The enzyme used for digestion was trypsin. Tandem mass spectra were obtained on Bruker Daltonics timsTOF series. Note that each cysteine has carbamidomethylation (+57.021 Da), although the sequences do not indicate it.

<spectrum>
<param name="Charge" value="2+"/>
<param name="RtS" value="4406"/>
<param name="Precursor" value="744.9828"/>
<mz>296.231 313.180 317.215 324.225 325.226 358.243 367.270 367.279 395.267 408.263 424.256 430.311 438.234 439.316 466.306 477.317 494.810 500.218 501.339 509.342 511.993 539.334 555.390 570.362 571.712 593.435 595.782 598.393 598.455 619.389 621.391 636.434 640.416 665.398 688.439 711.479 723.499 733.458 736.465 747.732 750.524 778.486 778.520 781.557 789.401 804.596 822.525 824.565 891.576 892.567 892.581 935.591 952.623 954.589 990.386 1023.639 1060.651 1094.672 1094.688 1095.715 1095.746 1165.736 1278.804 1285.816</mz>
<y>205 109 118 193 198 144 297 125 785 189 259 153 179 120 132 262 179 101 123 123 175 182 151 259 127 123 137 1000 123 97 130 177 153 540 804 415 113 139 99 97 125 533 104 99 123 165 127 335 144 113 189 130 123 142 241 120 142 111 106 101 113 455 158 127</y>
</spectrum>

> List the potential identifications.
LPIAAAQILPALLGK - confident, 99%

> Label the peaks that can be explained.
296.231 -> a3, 317.215 -> y3, 324.225 -> b3, 367.270 -> a4, 395.267 -> b4, 424.256 -> PIAAA internal, 430.311 -> y4, 466.306 -> b5, 501.339 -> y5, 539.334 -> y11-NH3²⁺, 598.393 -> y6, 665.398 -> b7, 688.439 -> y14²⁺, 711.479 -> y7, 736.465 -> prec-NH3²⁺, 778.486 -> b8, 824.565 -> y8, 891.576 -> b9, 935.591 -> y9-NH3, 952.623 -> y9, 1023.639 -> y10, 1094.688 -> y11, 1165.736 -> y12, 1278.804 -> y13, 1285.816 -> b13

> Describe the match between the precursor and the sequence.
The m/z should be 744.9792 in theory, so the error is +4.8 ppm.

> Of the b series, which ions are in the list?
b3, b4, b5, b7, b8, b9 and b13.

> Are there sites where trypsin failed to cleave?
Missed cleavages: none.

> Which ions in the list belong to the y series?
y3, y4, y5, y6, y7, y8, y9, y10, y11, y12, y13 and y14.